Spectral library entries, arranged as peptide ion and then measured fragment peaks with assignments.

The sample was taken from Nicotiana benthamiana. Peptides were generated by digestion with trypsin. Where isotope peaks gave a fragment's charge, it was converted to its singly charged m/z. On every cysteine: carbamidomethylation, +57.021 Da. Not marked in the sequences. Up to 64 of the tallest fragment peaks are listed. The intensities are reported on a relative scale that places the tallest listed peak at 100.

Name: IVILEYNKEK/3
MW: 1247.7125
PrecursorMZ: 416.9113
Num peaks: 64
102.055 9 immonium E
110.071 16
116.071 9
120.081 27
128.107 29
129.102 68 y1-H2O
130.086 19 y1-NH3
136.076 62 immonium Y
141.102 9
143.118 19
147.113 32 y1
157.134 11
161.092 10
165.054 18
169.133 10
171.113 18
173.128 12
175.119 44
182.081 27
183.113 11
183.149 13
185.165 91 a2
187.144 18
189.087 8
199.180 41
201.123 100
213.160 35 b2
215.139 14
223.108 35
226.118 11
227.175 13
229.118 34
233.131 10
261.160 8
366.717 12
375.235 23
401.287 9
436.231 15
453.265 10
490.261 72
514.370 13
551.257 25
561.317 9
581.329 25
603.345 99
643.413 28
658.366 29
664.342 28
677.324 14
681.355 26 y5
735.373 14
810.398 60 y6
923.482 99 y7
941.525 12
969.524 22
976.597 21
986.544 14
1004.591 9
1036.567 25 y8
1040.592 27
1068.590 17
1109.610 15
1182.661 31
1248.609 42
Probability: 0.99